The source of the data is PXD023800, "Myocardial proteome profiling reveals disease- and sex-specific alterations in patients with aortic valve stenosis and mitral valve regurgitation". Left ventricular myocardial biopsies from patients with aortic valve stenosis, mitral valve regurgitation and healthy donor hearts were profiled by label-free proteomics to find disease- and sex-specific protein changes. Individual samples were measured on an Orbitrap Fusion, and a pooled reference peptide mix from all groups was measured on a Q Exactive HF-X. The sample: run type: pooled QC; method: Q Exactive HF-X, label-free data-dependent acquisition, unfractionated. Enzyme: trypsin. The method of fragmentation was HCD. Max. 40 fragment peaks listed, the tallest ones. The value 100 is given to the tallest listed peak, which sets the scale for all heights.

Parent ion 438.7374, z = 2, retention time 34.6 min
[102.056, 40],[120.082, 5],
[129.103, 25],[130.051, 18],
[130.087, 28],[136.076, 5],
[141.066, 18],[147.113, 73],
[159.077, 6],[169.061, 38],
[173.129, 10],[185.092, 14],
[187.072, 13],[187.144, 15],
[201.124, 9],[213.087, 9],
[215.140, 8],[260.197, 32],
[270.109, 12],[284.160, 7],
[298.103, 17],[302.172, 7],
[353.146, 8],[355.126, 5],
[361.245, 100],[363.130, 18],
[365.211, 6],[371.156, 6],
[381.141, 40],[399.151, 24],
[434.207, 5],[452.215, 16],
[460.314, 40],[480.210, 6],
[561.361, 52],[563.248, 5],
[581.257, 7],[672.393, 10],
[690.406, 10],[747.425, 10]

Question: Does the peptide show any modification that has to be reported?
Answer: No modifications to list.

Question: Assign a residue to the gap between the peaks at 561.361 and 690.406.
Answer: Difference 129.045, in line with glutamate (E) (residue mass 129.043).

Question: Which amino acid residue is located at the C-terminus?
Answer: That is lysine (K).

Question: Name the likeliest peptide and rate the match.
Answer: EGETVTLK
Assignment confidence: 0.99
Alternative assignments: none in contention

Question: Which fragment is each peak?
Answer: a1 102.056; y1-18 129.103; y1-17 130.087; y1 147.113; a2 159.077; b2-18 169.061; internal TV-28 173.129; b2 187.072; internal TL-28 187.144; internal TV 201.124; internal TL 215.140; y2 260.197; internal TVT-18 284.160; b3-18 298.103; internal TVT 302.172; y3 361.245; y7-18^2+ 365.211; b4-18 399.151; y4 460.314; y5 561.361; y6-18 672.393; y6 690.406; y7 747.425